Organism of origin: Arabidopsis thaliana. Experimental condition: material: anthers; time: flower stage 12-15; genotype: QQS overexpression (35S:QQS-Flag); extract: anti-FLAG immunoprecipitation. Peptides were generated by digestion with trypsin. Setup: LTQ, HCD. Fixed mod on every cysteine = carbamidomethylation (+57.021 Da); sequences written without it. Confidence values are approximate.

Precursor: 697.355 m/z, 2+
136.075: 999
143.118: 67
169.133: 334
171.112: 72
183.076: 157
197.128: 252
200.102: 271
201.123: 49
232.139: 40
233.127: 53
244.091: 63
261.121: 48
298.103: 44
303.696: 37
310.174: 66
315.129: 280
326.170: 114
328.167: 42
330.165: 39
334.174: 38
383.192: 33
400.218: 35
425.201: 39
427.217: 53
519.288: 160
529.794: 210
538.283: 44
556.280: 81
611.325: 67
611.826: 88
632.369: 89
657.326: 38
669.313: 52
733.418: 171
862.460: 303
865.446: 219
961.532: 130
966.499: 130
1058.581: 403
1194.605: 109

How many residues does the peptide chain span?
Length: 12 residues.

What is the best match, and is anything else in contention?
AQDITPVMLDYK, 0.99

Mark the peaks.
mz,ion
136.075,immonium Y
169.133,PV-CO internal
315.129,b3
200.102,b2
197.128,PV internal
865.446,y7
183.076,b2-NH3
966.499,y8
1194.605,y10
556.280,PVMLD internal
310.174,y2
244.091,QD internal
427.217,DITP internal
538.283,y4
298.103,b3-NH3
328.167,PVM internal
330.165,DIT internal
425.201,y3